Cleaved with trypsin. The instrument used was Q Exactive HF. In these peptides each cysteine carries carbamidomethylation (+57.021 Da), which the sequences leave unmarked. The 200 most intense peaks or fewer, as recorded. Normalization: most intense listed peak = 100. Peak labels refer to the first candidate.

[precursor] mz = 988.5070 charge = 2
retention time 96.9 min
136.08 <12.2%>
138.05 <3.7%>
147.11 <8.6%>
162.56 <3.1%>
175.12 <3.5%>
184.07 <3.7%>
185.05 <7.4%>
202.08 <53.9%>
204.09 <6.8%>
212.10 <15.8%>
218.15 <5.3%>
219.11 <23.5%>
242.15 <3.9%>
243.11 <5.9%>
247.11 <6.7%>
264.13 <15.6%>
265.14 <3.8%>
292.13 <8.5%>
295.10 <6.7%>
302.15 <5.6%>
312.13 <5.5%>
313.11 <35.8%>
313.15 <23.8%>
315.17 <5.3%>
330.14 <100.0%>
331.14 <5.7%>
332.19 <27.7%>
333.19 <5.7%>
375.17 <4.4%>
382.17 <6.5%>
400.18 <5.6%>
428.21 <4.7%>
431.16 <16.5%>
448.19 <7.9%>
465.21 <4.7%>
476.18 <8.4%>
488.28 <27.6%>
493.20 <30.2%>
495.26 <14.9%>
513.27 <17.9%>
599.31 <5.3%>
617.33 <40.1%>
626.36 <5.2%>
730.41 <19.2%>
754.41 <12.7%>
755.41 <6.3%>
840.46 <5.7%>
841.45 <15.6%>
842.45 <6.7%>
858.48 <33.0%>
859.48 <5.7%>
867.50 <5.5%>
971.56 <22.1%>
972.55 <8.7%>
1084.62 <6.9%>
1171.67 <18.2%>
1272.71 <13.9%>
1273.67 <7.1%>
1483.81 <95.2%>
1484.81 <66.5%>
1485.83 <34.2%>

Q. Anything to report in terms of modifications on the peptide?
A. Modifications to report: none.

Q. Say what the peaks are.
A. 147.11 y1, 218.15 y2, 332.19 y3, 488.28 y5, 617.33 y6, 730.41 y7, 858.48 y8, 971.56 y9, 1084.62 y10, 1171.67 y11, 1272.71 y12, 1483.81 y14, 202.08 b2, 330.14 b3, 493.20 b4, 315.17 y3-NH3, 599.31 y6-H2O, 840.46 y8-H2O, 841.45 y8-NH3, 184.07 b2-H2O, 185.05 b2-NH3, 312.13 b3-H2O, 313.11 b3-NH3, 476.18 b4-NH3, 302.15 a3, 465.21 a4, 212.10 int. PN, 242.15 int. IQ, 243.11 int. NQ, 264.13 int. QY-CO, 292.13 int. QY, 313.15 int. PNT, 375.17 int. YPN, 400.18 int. PNTS, 428.21 int. QIEG, 513.27 int. PNTSL, 136.08 imm(Y), 265.14 int. QY-CO 13C, 331.14 b3 13C, 842.45 y8-NH3 13C, 859.48 y8 13C, 972.55 y9 13C, 1484.81 y14 13C, 1485.83 y14 13C2

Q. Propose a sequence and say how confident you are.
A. SNQYPNTSLIQIEGVNAK (prob. 0.99)

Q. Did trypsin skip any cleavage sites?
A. No missed cleavages.

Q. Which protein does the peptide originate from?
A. Ribosomal protein L35A (LOC100800463, C6TBI4), residues 26 to 43.